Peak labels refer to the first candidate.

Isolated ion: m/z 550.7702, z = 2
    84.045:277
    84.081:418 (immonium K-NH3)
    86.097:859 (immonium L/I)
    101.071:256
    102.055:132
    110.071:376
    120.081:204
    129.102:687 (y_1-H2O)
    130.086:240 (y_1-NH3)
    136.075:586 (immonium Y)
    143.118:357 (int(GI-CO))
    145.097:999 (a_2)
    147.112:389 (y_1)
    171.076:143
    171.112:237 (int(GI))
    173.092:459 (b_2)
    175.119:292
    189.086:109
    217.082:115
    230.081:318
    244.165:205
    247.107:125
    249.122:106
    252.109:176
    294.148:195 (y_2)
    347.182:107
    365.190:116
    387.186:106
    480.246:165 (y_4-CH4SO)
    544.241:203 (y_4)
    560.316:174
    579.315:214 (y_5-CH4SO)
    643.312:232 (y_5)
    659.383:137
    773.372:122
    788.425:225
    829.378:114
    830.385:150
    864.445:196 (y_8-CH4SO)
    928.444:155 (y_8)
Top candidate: TADGIVSYM[Oxidation]K (99%)
PTMs: oxidation on M9
Chemical formula: C47H77N11O17S
Precursor error: +3.5 ppm
Share of listed intensity explained: 62%
Backbone bonds with an ion: 5 of 9
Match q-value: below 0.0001
Protein match: Protein disulfide-isomerase (pdia7, Q6NXB9)
Residues the ladder does not order: T1-A2, D3-I5, S7-Y8

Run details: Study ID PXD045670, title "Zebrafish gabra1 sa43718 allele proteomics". The sample comes from Danio rerio. Sample details: material: whole brain homogenate. The proteins underwent trypsin digestion. The measurements were made on Q Exactive.